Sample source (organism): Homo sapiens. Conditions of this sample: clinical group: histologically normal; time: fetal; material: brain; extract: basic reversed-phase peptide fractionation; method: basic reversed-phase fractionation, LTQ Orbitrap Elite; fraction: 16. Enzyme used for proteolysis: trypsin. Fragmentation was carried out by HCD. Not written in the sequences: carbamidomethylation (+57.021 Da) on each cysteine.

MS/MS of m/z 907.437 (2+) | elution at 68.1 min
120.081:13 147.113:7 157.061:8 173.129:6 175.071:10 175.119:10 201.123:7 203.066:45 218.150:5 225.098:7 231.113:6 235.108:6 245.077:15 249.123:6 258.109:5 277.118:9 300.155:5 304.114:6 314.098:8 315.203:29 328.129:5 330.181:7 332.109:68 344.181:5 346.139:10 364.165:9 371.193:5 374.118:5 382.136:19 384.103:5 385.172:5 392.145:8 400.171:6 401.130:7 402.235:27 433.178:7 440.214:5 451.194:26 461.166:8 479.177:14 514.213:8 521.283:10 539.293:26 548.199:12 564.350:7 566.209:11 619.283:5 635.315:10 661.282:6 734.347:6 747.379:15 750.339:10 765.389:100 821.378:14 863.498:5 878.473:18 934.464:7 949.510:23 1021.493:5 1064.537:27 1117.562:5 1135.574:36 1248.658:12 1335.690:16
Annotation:
  120.081 imm. F
  147.113 y1
  175.071 a2
  201.123 y2-NH3
  203.066 b2
  218.150 y2
  225.098 int. HS
  235.108 int. FS
  245.077 int. DE
  249.123 int. EF-CO
  258.109 int. ADA
  277.118 int. EF
  300.155 int. LAD
  304.114 a3
  314.098 b3-H2O
  315.203 y3
  332.109 b3
  364.165 int. PEH
  371.193 int. LADA
  392.145 int. DEF
  402.235 y4
  451.194 int. PEHS
  461.166 b4-H2O
  479.177 b4
  521.283 y5-H2O
  539.293 y5
  548.199 b5-H2O
  566.209 b5
  619.283 int. PEHSPA
  661.282 b6-H2O
  747.379 y7-H2O
  765.389 y7
  878.473 y8
  949.510 y9
  1064.537 y10
  1117.562 y11-H2O
  1135.574 y11
  1248.658 y12
  1335.690 y13
Peptide call: SDEFSLADALPEHSPAK (prob. 99%)
Chemical formula: C79H120N20O29 | Calculated mass: 1812.8530 Da | Share of listed intensity explained: 78% | Bonds covered: 14 of 16 | Source protein: MAPK-interacting and spindle-stabilizing protein-like (MAPK1IP1L, Q8NDC0) | Organism: Homo sapiens | Order taken from the database: S1-D2, P11-E12